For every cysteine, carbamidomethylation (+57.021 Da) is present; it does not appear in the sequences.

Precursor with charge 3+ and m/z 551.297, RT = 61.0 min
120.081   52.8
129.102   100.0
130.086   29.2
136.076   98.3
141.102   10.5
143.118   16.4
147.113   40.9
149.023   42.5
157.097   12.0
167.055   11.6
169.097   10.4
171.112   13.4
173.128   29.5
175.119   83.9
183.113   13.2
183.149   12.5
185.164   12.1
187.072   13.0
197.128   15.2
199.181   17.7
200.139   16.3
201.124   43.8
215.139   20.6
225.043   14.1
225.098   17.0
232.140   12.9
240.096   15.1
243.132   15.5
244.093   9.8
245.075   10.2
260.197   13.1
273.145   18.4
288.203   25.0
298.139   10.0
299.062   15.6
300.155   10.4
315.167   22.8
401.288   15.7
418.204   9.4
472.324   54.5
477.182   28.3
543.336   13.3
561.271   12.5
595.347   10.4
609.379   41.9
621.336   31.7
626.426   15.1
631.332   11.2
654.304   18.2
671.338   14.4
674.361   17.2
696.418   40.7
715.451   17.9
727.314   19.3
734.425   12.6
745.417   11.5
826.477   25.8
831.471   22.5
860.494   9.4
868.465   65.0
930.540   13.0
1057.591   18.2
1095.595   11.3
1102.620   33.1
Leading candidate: KGELENIGDSHALIR
Est. probability: 0.99
Elemental formula: C70H118N22O24 | Calculated monoisotopic mass: 1650.8689 Da | Precursor neutral mass: 1650.869 Da | Residues the ladder does not order: K1-E3, L4-E5, G8-D9
Peak labels: 169.097: b2-NH3, 175.119: y1, 288.203: y2, 298.139: b3-NH3, 300.155: int GEL, 315.167: b3, 401.288: y3, 472.324: y4, 609.379: y5, 654.304: b6-NH3, 671.338: b6, 696.418: y6, 868.465: y8, 1095.595: y10

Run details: The sample was sourced from Schistosoma mansoni. Sample details: material: male head; time: adult, 45 days after mouse infection; sex: male. The digest was prepared with trypsin.